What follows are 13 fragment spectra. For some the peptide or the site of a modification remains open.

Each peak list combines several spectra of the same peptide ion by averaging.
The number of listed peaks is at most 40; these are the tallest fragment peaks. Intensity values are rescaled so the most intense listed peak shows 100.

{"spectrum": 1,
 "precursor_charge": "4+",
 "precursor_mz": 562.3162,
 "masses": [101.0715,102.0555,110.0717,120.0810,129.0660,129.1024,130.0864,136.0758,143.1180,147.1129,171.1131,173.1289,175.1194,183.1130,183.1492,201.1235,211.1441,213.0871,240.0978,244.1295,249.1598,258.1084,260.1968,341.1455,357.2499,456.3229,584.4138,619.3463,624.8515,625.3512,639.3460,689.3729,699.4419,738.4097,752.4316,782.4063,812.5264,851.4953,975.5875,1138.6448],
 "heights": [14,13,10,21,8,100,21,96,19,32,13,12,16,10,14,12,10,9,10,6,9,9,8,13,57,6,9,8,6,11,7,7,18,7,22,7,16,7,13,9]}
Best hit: LGIKPDQVEQYYIDKVPLK
Probability: 0.99
Modified residues: none
Chemical formula: C105H168N24O30
Fragment ions: 101.07 [Q immonium], 102.06 [E immonium], 129.10 [y1-H2O], 130.09 [y1-NH3], 136.08 [Y immonium], 143.12 [a2], 147.11 [y1], 171.11 [b2], 183.15 [PL-CO internal], 211.14 [PL internal], 213.09 [PD internal], 240.10 [EQ-H2O internal], 244.13 [DK internal], 258.11 [EQ internal], 260.20 [y2], 341.15 [PDQ internal], 357.25 [y3], 456.32 [y4], 584.41 [y5], 624.85 [y10-H2O++], 625.35 [y10-NH3++], 689.37 [y11-H2O++], 699.44 [y6], 752.43 [b7], 812.53 [y7], 851.50 [b8], 975.59 [y8], 1138.64 [y9]

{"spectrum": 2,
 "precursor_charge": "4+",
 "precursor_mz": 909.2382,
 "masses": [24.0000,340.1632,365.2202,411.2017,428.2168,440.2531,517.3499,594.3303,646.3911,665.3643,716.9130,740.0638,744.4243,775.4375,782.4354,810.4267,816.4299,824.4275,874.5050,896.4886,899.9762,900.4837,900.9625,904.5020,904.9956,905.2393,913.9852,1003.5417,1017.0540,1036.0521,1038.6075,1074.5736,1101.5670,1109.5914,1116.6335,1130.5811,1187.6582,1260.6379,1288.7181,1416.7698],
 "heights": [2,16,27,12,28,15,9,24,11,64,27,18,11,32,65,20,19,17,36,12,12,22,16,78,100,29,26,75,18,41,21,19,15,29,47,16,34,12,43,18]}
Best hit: KPVVALESTIISHGMPFPQNAQTAIEVEETIRK
Probability: 0.90
Modified residues: none
Chemical formula: C161H265N43O50S
Fragment ions: 340.16 [PQN internal], 411.20 [PQNA internal], 517.35 [y4], 594.33 [y10++], 646.39 [y5], 716.91 [b14++], 740.06 [b21+++], 744.42 [y13++], 775.44 [y6], 782.44 [b15++], 816.43 [b23+++], 874.51 [y7], 904.50 [b17++], 905.00 [precursor-NH3++++], 905.24 [precursor-NH3++++ M+1], 913.99 [y16++], 1003.54 [y8], 1017.05 [b19++], 1036.05 [y18++], 1038.61 [b10], 1101.57 [y19++], 1109.59 [b21++], 1116.63 [y9], 1187.66 [y10], 1288.72 [y11], 1416.77 [y12]

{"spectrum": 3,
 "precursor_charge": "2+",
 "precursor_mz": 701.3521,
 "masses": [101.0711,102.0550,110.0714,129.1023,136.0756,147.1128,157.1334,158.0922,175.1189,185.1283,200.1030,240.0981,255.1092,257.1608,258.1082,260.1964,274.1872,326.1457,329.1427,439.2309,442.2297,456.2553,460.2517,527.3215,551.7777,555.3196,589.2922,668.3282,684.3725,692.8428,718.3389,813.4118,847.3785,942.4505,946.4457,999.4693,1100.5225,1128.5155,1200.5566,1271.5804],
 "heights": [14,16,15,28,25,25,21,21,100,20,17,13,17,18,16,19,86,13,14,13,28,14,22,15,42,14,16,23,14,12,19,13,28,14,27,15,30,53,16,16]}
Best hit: LADRVEEEGEVR
Probability: 0.99
Modified residues: none
Chemical formula: C57H96N18O23
Fragment ions: 102.06 [E immonium], 157.13 [a2], 158.09 [y1-NH3], 175.12 [y1], 185.13 [b2], 257.16 [y2-NH3], 274.19 [y2], 439.23 [b4-NH3], 456.26 [b4], 460.25 [y4], 527.32 [a5], 551.78 [y9++], 555.32 [b5], 589.29 [y5], 684.37 [b6], 692.84 [precursor-NH3++], 718.34 [y6], 813.41 [b7], 847.38 [y7], 942.45 [b8], 946.45 [y8], 999.47 [b9], 1100.52 [a10], 1128.52 [b10], 1200.56 [y10-NH3], 1271.58 [y11-NH3]

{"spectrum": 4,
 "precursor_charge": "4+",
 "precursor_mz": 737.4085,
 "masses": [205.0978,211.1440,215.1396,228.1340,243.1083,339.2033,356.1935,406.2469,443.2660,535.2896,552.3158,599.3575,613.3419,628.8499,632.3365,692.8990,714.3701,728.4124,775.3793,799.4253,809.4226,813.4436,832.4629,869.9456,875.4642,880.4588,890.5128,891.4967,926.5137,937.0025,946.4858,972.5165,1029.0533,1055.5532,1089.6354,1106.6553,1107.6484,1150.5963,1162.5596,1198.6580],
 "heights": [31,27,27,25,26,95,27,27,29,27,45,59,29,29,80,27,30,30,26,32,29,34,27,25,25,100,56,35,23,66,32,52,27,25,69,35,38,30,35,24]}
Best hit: LGANPVPLQLAIGAEEHFTGVVDLVKMK
Probability: 0.90
Modified residues: none
Chemical formula: C134H220N34O38S
Fragment ions: 243.11 [GAN internal], 339.20 [PLQ internal], 356.19 [b4], 406.25 [y3], 535.29 [b6-NH3], 552.32 [b6], 632.34 [b7-NH3], 880.46 [y16++], 890.51 [b9], 937.00 [y17++], 972.52 [y18++], 1029.05 [y19++], 1089.64 [y10]

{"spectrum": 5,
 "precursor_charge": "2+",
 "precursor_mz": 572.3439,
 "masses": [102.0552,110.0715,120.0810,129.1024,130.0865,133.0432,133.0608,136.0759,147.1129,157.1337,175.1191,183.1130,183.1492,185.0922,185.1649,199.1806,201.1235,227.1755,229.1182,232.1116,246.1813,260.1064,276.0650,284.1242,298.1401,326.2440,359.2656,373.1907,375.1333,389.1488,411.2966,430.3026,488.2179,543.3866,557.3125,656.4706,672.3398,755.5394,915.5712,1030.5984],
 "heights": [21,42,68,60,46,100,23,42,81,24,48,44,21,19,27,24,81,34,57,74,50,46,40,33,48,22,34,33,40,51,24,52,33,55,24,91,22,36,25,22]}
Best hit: LDC[+57.0215]VILALVK
Probability: 0.99
Modified residues: carbamidomethylation on C3
Chemical formula: C52H94N12O14S
Fragment ions: 129.10 [y1-H2O], 130.09 [y1-NH3], 133.04 [C(cam) immonium], 147.11 [y1], 199.18 [IL-CO internal], 201.12 [a2], 227.18 [IL internal], 229.12 [b2], 232.11 [C[+57.0215]V-CO internal], 246.18 [y2], 260.11 [C[+57.0215]V internal], 276.07 [DC[+57.0215] internal], 326.24 [VIL internal], 359.27 [y3], 373.19 [C[+57.0215]VI internal], 375.13 [DC[+57.0215]V internal], 389.15 [b3], 411.30 [ILAL internal], 430.30 [y4], 488.22 [b4], 543.39 [y5], 656.47 [y6], 755.54 [y7], 915.57 [y8], 1030.60 [y9]

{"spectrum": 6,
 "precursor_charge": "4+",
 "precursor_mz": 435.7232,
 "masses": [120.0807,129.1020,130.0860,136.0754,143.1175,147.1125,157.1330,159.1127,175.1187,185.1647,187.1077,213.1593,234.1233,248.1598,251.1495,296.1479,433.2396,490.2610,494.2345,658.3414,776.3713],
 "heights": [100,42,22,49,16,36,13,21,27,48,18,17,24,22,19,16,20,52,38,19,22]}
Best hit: LHGGEPANFLDVGGGATK
Probability: 0.90
Modified residues: none
Chemical formula: C76H118N22O25
Fragment ions: 120.08 [F immonium], 129.10 [y1-H2O], 130.09 [y1-NH3], 147.11 [y1], 248.16 [y2], 251.15 [b2], 296.15 [b6++], 433.24 [y5], 490.26 [y6], 494.23 [b5], 776.37 [b8]

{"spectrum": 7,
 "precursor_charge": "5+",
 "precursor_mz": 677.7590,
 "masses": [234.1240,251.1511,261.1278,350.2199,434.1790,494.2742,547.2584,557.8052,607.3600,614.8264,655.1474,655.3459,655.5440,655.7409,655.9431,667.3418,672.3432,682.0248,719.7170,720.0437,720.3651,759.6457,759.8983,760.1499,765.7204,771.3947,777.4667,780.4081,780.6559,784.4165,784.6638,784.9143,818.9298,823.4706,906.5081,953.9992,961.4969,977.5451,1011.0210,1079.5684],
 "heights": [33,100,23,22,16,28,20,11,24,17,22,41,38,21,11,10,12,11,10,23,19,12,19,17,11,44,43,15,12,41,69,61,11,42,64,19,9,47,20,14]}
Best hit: LHVLLRPEDLRVEEINDDNHAEGLIGYVR
Probability: 0.90
Modified residues: none
Chemical formula: C148H238N44O47
Fragment ions: 251.15 [b2], 350.22 [b3], 494.27 [y4], 557.81 [y10++], 607.36 [y5], 614.83 [y11++], 655.15 [y28^5], 655.35 [y28^5 M+1], 655.54 [y28^5 M+2], 655.74 [y28^5 M+3], 672.34 [y12++], 719.72 [b18+++], 720.04 [b18+++ M+1], 771.39 [y20+++], 777.47 [y7], 906.51 [y8], 977.55 [y9]

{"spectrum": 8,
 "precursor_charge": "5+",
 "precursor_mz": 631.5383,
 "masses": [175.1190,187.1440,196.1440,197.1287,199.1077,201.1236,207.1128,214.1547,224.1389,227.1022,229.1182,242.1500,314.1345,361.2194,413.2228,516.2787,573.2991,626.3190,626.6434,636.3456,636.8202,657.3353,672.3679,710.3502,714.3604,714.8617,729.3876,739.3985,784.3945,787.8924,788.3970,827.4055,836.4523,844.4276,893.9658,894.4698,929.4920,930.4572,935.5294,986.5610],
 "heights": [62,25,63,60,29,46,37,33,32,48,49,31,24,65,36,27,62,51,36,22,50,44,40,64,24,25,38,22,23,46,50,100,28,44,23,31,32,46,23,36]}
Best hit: KHQMPAWHLITADGQGITLVNIGVGPSNAK
Probability: 0.60
Fragment ions: 201.12 [y2-NH3], 413.22 [y9-NH3++], 516.28 [y5], 573.30 [y6], 672.37 [y7], 729.39 [y8]

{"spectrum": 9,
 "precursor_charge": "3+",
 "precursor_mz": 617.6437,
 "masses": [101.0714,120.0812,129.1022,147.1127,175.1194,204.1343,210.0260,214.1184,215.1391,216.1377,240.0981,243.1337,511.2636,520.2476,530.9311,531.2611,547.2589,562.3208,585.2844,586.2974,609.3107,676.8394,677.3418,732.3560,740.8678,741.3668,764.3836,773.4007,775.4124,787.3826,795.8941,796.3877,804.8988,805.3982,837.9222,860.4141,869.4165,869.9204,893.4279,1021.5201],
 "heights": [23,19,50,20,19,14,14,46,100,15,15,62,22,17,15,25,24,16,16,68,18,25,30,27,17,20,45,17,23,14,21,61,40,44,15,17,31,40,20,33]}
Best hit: LEQQALM[+15.9949]KESDEASKK
Probability: 0.99
Modified residues: oxidation on M7
Chemical formula: C76H131N21O30S
Fragment ions: 101.07 [Q immonium], 129.10 [y1-H2O], 147.11 [y1], 215.14 [a2], 216.14 [SK internal], 243.13 [b2], 511.26 [y9++], 562.32 [y5], 676.84 [y12++], 677.34 [y6], 732.36 [y13-NH3++], 740.87 [y13++], 741.37 [y13++ M+1], 764.38 [y7], 795.89 [y14-H2O++], 796.39 [y14-NH3++], 804.90 [y14++], 805.40 [y14++ M+1], 860.41 [y15-H2O++], 869.42 [y15++], 869.92 [y15++ M+1], 893.43 [y8], 1021.52 [y9]

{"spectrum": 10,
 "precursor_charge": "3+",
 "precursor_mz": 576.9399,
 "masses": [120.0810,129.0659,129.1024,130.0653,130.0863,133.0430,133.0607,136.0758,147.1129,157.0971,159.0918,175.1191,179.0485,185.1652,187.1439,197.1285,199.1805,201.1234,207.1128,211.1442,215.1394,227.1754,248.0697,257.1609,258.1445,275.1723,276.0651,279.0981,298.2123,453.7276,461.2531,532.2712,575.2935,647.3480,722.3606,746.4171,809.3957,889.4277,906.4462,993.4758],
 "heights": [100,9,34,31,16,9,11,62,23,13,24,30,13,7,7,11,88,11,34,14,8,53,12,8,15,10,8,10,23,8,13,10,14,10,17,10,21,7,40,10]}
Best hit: LLAYN[+0.9840]C[+57.0215]SPSFNWQK
Probability: 0.99
Modified residues: deamidation on N5 and carbamidomethylation on C6
Chemical formula: C79H113N19O23S
Fragment ions: 120.08 [F immonium], 129.10 [y1-H2O], 130.09 [y1-NH3], 133.04 [C(cam) immonium], 136.08 [Y immonium], 147.11 [y1], 159.09 [W immonium], 199.18 [a2], 227.18 [b2], 248.07 [C[+57.0215]S internal], 257.16 [y2-H2O], 258.14 [y2-NH3], 275.17 [y2], 276.07 [N[+0.9840]C[+57.0215] internal], 279.10 [YN[+0.9840] internal], 298.21 [b3], 453.73 [y7++], 461.25 [y3], 575.29 [y4], 722.36 [y5], 809.40 [y6], 889.43 [y7-NH3], 906.45 [y7], 993.48 [y8]

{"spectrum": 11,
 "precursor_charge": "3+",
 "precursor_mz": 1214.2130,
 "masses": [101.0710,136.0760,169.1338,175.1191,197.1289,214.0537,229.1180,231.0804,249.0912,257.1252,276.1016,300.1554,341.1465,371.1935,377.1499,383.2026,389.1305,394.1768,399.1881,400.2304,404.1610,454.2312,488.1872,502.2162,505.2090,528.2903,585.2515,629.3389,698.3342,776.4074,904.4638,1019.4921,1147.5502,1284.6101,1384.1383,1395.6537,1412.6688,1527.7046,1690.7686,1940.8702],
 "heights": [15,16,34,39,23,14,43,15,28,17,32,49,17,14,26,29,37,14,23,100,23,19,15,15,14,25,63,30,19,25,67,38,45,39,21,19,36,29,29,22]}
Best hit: LDAATM[+15.9949]QQPVSDADIQSYYDQHQDQFTQPQR
Probability: 0.99
Modified residues: oxidation on M6
Chemical formula: C154H230N44O57S
Fragment ions: 101.07 [Q immonium], 136.08 [Y immonium], 169.13 [PV-CO internal], 175.12 [y1], 197.13 [PV internal], 229.12 [b2], 231.08 [TM[+15.9949]-H2O internal], 249.09 [TM[+15.9949] internal], 257.13 [QQ internal], 276.10 [M[+15.9949]Q internal], 300.16 [b3], 371.19 [b4], 377.15 [TM[+15.9949]Q internal], 383.20 [y3-NH3], 389.13 [SDAD internal], 399.19 [PVSD internal], 400.23 [y3], 404.16 [M[+15.9949]QQ internal], 454.23 [b5-H2O], 505.21 [TM[+15.9949]QQ internal], 528.29 [y4], 585.25 [PVSDAD internal], 629.34 [y5], 776.41 [y6], 904.46 [y7], 1019.49 [y8], 1147.55 [y9], 1284.61 [y10], 1395.65 [y11-NH3], 1412.67 [y11], 1527.70 [y12], 1690.77 [y13], 1940.87 [y15]

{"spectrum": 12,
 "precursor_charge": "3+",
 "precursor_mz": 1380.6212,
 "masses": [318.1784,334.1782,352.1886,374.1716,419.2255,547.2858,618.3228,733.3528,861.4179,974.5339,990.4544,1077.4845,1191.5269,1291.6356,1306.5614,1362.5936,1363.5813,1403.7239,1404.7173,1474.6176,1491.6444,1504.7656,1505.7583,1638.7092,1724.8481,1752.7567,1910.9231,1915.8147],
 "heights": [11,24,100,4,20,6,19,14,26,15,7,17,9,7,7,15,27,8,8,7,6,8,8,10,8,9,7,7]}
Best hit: LGFKGETQINSDLTGYGQWEYNFQGN[+0.9840]NSEGADAQTGNK
Probability: 0.65
Alternatives: LGFKGETQINSDLTGYGQWEYNFQGNN[+0.9840]SEGADAQTGNK (confidence 0.30)
Localization is not certain.
Fragment ions under the best match: 318.18 [b3], 419.23 [y4], 547.29 [y5], 618.32 [y6], 733.35 [y7], 974.53 [b9], 990.45 [y10], 1077.48 [y11], 1191.53 [y12], 1306.56 [y13], 1363.58 [y14], 1403.72 [b13], 1404.72 [b13 M+1], 1474.62 [y15-NH3], 1491.64 [y15], 1504.77 [b14], 1505.76 [b14 M+1], 1638.71 [y16], 1724.85 [b16], 1752.76 [y17], 1915.81 [y18]

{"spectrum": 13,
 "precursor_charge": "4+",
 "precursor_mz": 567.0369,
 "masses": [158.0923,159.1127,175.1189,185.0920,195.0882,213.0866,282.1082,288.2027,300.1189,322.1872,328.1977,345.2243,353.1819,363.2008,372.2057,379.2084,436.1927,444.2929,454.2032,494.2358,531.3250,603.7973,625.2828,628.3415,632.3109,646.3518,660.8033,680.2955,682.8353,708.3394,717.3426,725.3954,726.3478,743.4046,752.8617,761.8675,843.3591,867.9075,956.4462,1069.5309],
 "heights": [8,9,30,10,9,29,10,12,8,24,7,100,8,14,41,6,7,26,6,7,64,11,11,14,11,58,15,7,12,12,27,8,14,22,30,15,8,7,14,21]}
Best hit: LAHGN[+0.9840]GEYLIHGTSAPDSVGLR
Probability: 0.99
Modified residues: deamidation on N5
Chemical formula: C98H153N29O33
Fragment ions: 158.09 [y1-NH3], 175.12 [y1], 185.09 [PD-CO internal], 195.09 [HG internal], 213.09 [PD internal], 282.11 [PDS-H2O internal], 288.20 [y2], 300.12 [PDS internal], 322.19 [b3], 328.20 [y3-NH3], 345.22 [y3], 363.20 [y7-H2O++], 372.21 [y7++], 379.21 [b4], 444.29 [y4], 494.24 [b5], 531.33 [y5], 603.80 [b11++], 628.34 [y6-H2O], 632.31 [b12++], 646.35 [y6], 680.30 [b7], 682.84 [b13++], 717.34 [b14-H2O++], 725.40 [y7-H2O], 726.35 [b14++], 743.40 [y7], 752.86 [b15-H2O++], 761.87 [b15++], 843.36 [b8], 867.91 [b17++], 956.45 [b9], 1069.53 [b10]

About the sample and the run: The sample originates from Escherichia coli. The method of fragmentation was HCD.